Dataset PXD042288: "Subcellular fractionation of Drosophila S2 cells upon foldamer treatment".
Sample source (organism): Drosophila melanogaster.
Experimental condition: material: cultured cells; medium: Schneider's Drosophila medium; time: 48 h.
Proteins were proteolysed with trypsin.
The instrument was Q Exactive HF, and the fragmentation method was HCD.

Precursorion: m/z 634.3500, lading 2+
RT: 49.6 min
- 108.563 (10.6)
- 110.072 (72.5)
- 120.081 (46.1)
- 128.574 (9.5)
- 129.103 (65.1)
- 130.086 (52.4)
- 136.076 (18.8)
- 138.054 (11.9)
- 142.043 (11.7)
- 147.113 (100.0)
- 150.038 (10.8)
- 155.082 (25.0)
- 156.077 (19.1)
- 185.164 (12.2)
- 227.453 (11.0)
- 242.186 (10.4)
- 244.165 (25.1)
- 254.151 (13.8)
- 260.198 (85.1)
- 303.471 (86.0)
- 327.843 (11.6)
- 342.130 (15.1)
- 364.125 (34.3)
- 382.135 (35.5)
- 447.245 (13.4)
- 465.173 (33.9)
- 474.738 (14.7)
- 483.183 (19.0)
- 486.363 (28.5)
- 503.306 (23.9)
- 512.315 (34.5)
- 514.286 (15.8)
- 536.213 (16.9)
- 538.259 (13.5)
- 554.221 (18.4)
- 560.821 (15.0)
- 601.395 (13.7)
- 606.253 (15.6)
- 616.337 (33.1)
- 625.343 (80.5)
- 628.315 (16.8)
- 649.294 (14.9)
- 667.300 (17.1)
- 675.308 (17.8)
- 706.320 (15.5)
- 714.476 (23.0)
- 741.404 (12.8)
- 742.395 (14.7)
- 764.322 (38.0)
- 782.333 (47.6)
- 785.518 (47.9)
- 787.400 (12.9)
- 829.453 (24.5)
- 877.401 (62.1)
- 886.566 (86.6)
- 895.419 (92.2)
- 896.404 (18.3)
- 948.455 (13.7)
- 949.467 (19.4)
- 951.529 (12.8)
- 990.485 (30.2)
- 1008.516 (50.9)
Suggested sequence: EDHTALDLIIK - confident, 99%
Elemental formula: C56H94N14O19; Calculated mass: 1266.6820 Da; Precursor mass error: +2.7 ppm; Matched intensity: 67%; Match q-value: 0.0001; Protein's organism: Drosophila melanogaster; Order not shown by the fragments: E1-D2
Explained peaks: 147.113 y1; 895.419 b8; 886.566 y8; 260.198 y2; 625.343 parent-H2O^2; 110.072 immonium H; 129.103 y1-H2O; 877.401 b8-H2O; 130.086 y1-NH3; 1008.516 b9; 785.518 y7; 782.333 b7; 764.322 b7-H2O; 382.135 b3; 512.315 y9^2; 364.125 b3-H2O; 465.173 b4-H2O; 990.485 b9-H2O; 486.363 y4; 503.306 y9-H2O^2; 714.476 y6; 483.183 b4; 554.221 b5; 667.300 b6; 536.213 b5-H2O; 560.821 y10-H2O^2; 649.294 b6-H2O; 601.395 y5; 242.186 y2-H2O